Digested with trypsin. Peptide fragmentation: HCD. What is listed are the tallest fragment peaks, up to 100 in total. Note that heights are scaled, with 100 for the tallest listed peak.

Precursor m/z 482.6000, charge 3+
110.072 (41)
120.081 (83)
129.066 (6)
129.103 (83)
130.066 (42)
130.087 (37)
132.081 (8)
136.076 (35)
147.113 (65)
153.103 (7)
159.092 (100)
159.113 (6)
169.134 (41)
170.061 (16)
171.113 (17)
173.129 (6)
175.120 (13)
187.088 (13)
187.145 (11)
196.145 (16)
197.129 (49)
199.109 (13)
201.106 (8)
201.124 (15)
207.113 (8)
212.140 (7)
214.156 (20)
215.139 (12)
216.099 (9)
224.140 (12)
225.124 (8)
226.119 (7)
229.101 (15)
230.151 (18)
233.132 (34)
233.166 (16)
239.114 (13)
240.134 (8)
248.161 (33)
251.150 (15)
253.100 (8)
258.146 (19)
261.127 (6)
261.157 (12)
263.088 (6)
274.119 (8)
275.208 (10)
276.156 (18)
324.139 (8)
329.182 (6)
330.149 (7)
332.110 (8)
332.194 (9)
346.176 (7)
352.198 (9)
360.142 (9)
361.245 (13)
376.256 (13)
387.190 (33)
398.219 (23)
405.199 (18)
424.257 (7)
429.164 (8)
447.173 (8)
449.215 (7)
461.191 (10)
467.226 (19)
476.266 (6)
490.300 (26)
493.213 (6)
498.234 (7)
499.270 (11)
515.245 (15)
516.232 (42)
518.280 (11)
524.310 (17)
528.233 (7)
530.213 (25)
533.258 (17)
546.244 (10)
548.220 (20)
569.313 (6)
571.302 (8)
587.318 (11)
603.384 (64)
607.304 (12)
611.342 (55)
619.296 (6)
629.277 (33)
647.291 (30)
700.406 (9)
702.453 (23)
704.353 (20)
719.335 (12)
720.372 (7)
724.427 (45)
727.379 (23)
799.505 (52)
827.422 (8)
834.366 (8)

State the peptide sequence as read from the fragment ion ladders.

The precursor ion (m/z 482.6000, charge 3+) has a neutral mass of 1444.778 Da.

Start at 19.018 (water plus a proton) and follow the y series from the C-terminus:
y1 147.113: +128.095 = K
y2 275.208: +128.095 = K
y3 376.256: +101.048 = T
y4 490.300: +114.044 = N
y5 603.384: +113.084 = L/I
y6 702.453: +99.069 = V
y7 799.505: +97.052 = P
What is left from the last y ion to MH+: 646.28 = an unassigned stretch

We read the b series from the N-terminus, starting from a proton (1.007):
b2 199.109: +198.102 = possibly P + T (order not shown)
b3 330.149: +131.040 = M
b4 461.191: +131.042 = M
b5 548.220: +87.029 = S
b6 647.291: +99.071 = V

Putting the steps together: [gap 198.102]MMSVPVLNTKK. This is not a full sequence. Read L as L or I.

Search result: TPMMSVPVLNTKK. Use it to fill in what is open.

Gap 198.102 -> TP (198.100)
Whole peptide: calculated 1444.778 Da, measured 1444.778.

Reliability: 99%
Peak identities: y1-18 at 129.103; y1-17 at 130.087; y1 at 147.113; a2 at 171.113; b2 at 199.109; y2 at 275.208; int(LNT) at 329.182; b3 at 330.149; int(PMM) at 360.142; y3 at 376.256; int(PVLN) at 424.257; int(PMMS) at 447.173; b4 at 461.191; y4 at 490.300; b5-18 at 530.213; int(PMMSV) at 546.244; b5 at 548.220; y5 at 603.384; a6 at 619.296; b6-18 at 629.277; b6 at 647.291; y6 at 702.453; y7 at 799.505